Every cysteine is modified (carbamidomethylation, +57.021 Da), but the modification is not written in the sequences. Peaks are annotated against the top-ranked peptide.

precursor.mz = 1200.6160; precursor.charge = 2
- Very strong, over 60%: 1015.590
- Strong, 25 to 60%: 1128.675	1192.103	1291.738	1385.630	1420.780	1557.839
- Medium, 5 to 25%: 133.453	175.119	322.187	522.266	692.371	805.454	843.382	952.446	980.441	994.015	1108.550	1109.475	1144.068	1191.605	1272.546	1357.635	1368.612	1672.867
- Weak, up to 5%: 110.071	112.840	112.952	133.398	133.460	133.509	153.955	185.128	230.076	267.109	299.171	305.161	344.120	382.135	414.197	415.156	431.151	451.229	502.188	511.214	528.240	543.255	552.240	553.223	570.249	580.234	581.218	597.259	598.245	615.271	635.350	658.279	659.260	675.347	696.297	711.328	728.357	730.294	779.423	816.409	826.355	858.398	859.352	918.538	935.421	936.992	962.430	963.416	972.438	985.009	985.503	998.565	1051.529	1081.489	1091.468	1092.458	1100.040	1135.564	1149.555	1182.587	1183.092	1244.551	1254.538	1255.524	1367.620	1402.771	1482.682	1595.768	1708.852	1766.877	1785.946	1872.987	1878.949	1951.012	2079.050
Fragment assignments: [(175.119, "y1"), (322.187, "y2"), (451.229, "y3"), (522.266, "y4"), (635.350, "y5"), (692.371, "y6"), (805.454, "y7"), (918.538, "y8"), (1015.590, "y9"), (1128.675, "y10"), (1291.738, "y11"), (1420.780, "y12"), (1557.839, "y13"), (779.423, "y13^2"), (1672.867, "y14"), (1785.946, "y15"), (1872.987, "y16"), (936.992, "y16^2"), (994.015, "y17^2"), (1051.529, "y18^2"), (1108.550, "y19^2"), (1144.068, "y20^2"), (185.128, "b2"), (299.171, "b3"), (414.197, "b4"), (528.240, "b5"), (615.271, "b6"), (728.357, "b7"), (843.382, "b8"), (980.441, "b9"), (1109.475, "b10"), (1272.546, "b11"), (1385.630, "b12"), (1482.682, "b13"), (1595.768, "b14"), (1708.852, "b15"), (1878.949, "b17"), (2079.050, "b19"), (305.161, "y2-NH3"), (675.347, "y6-NH3"), (998.565, "y9-NH3"), (1402.771, "y12-H2O"), (985.009, "y17-H2O^2"), (985.503, "y17-NH3^2"), (1100.040, "y19-NH3^2"), (1135.564, "y20-NH3^2"), (511.214, "b5-NH3"), (597.259, "b6-H2O"), (598.245, "b6-NH3"), (711.328, "b7-NH3"), (826.355, "b8-NH3"), (962.430, "b9-H2O"), (963.416, "b9-NH3"), (1091.468, "b10-H2O"), (1092.458, "b10-NH3"), (1254.538, "b11-H2O"), (1255.524, "b11-NH3"), (1367.620, "b12-H2O"), (1368.612, "b12-NH3"), (952.446, "a9"), (1081.489, "a10"), (1244.551, "a11"), (1357.635, "a12"), (1191.605, "prec-H2O^2"), (1192.103, "prec-NH3^2"), (230.076, "internal-ND"), (267.109, "internal-HE"), (344.120, "internal-NDN"), (382.135, "internal-N(deam)HE"), (415.156, "internal-ANDN"), (431.151, "internal-NDNS"), (543.255, "internal-HEYL"), (110.071, "imm. H")]
Best hit: IANDNSLN(deam)HEYLPILGLAEFR
Posterior probability: 0.99
Alternative assignments: none found
PTMs: deamidation on N8; Intensity explained: 91%; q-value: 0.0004; Taxon: Homo sapiens; Stretches of unproven order: none

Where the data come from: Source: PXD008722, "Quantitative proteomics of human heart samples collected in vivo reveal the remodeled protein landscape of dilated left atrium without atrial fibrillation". Species of origin: Homo sapiens. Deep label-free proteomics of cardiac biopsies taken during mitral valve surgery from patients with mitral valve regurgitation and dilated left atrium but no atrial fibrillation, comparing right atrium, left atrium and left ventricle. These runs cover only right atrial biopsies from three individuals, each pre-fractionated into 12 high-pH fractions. Sample conditions: material: right atrium biopsy; clinical group: mitral valve regurgitation; fraction: 3. Protein cleavage by trypsin. Setup: Q Exactive, HCD.